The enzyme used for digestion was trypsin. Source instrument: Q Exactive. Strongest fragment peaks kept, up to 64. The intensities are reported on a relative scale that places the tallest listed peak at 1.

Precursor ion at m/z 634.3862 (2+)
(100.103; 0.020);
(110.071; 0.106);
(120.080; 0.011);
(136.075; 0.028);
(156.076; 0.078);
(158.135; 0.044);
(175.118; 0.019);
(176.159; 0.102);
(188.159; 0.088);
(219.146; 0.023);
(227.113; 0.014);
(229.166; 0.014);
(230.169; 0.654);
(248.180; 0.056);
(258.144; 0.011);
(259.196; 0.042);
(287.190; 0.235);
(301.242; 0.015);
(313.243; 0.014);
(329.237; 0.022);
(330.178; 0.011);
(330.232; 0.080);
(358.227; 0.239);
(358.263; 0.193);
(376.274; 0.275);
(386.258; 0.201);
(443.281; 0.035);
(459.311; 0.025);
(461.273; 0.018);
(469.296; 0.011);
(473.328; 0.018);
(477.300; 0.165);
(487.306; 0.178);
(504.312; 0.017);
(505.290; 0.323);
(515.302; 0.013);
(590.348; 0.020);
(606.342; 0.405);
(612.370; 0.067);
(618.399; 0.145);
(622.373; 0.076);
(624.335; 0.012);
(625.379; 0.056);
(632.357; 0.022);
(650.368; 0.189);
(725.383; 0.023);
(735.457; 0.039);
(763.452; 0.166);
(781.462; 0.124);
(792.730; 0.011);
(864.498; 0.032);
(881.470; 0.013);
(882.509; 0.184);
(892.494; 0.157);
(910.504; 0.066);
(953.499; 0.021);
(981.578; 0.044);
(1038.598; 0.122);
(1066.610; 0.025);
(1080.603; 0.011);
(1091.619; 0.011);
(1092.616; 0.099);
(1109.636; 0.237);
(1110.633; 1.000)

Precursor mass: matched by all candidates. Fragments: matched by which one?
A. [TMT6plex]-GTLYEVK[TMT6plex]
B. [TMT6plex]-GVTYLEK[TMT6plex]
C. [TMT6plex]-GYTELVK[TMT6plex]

Answer B: [TMT6plex]-GVTYLEK[TMT6plex]. Count the b and y ions that match: 4 for A, 11 for B and 4 for C.

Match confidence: confident, 99%
Identified fragments: 376.274 -> y1 | 618.399 -> y3 | 781.462 -> y4 | 882.509 -> y5 | 981.578 -> y6 | 287.190 -> b1 | 386.258 -> b2 | 487.306 -> b3 | 650.368 -> b4 | 763.452 -> b5 | 892.494 -> b6 | 864.498 -> y5-18 | 469.296 -> b3-18 | 632.357 -> b4-18 | 259.196 -> a1 | 358.263 -> a2 | 459.311 -> a3 | 622.373 -> a4 | 735.457 -> a5 | 625.379 -> parent-18^2+ | 136.075 -> imm. Y | 230.169 -> whole tag